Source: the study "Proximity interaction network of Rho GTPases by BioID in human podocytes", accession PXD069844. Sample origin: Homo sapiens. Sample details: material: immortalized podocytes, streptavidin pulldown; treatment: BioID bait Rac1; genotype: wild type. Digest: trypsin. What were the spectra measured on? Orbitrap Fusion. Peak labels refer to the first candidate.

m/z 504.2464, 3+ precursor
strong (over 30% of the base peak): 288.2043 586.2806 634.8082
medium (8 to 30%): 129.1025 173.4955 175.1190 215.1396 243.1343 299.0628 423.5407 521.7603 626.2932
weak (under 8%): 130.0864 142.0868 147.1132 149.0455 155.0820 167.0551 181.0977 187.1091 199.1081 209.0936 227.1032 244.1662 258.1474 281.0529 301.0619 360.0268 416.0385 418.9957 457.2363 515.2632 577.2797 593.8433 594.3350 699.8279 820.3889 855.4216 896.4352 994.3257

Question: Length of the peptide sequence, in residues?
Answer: The peptide is 12 residues long.

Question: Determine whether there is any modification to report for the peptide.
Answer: Negative.

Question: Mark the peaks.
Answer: y1 = 175.1190 | y4 = 515.2632 | y7^2+ = 457.2363 | y8^2+ = 521.7603 | y9^2+ = 586.2806 | y10^2+ = 634.8082 | y10^3+ = 423.5407 | b2 = 243.1343 | y7-17 = 896.4352 | y9-18^2+ = 577.2797 | y10-17^2+ = 626.2932 | a2 = 215.1396 | int EP-28 = 199.1081 | int EP-18 = 209.0936 | int EP = 227.1032

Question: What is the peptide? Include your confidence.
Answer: LEPEEQNRPNER
ID confidence: 99%
Other candidates: nothing close